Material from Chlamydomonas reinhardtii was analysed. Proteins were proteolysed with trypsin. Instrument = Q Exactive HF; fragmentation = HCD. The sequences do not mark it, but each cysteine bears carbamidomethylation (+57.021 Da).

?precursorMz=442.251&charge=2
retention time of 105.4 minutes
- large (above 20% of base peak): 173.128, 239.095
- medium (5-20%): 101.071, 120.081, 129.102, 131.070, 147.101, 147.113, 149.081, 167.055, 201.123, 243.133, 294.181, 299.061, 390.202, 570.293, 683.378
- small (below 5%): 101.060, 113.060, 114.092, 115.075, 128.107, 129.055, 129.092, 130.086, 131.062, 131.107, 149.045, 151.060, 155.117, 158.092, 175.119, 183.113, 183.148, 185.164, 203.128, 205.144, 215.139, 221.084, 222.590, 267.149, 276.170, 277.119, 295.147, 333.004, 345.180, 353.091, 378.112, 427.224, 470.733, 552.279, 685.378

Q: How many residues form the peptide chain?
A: Number of residues: 7.

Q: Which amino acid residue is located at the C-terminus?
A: Lysine (K).

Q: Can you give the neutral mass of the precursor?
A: Evaluating 2 × (m/z − 1.00728) gives 882.487 Da.

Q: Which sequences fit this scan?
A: TVLEFFK - 85%

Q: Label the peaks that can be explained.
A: 147.113 is y1+, 294.181 is y2+, 570.293 is y4+, 683.378 is y5+, 201.123 is b2+, 129.102 is y1-H2O+, 130.086 is y1-NH3+, 276.170 is y2-H2O+, 552.279 is y4-H2O+, 183.113 is b2-H2O+, 173.128 is a2+, 215.139 is int LE-CO, 243.133 is int LE, 277.119 is int EF, 390.202 is int LEF, 120.081 is Imm-F